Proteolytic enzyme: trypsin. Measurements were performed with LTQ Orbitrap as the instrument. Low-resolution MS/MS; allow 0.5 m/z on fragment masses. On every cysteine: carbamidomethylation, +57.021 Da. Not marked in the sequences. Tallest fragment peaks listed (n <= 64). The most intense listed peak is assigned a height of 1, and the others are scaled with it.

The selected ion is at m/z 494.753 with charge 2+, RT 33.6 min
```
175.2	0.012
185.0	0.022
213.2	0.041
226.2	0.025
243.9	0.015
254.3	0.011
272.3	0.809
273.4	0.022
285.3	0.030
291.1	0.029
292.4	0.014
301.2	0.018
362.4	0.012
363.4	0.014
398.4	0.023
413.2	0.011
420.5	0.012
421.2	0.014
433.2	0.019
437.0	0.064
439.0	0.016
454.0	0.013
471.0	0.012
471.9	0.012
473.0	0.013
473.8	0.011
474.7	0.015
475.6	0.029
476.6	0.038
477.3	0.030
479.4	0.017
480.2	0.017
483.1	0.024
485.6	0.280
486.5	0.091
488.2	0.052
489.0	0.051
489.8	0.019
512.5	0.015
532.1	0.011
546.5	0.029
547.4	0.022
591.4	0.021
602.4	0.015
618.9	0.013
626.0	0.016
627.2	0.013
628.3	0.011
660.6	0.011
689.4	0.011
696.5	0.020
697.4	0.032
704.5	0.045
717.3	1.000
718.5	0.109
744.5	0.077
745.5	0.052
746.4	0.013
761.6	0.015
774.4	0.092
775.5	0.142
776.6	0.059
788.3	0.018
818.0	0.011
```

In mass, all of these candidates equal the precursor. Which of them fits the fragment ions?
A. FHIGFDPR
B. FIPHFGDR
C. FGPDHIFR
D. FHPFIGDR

Select A (FHIGFDPR). Matched b and y ions by option: 10 for A, 2 for B, 2 for C and 4 for D.

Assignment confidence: 95%
Fragment matches: 717.3 b6 | 272.3 y2 | 485.6 precursor-H2O++ | 718.5 b6 isotope | 704.5 y6 | 285.3 b2 | 398.4 b3 | 591.4 y5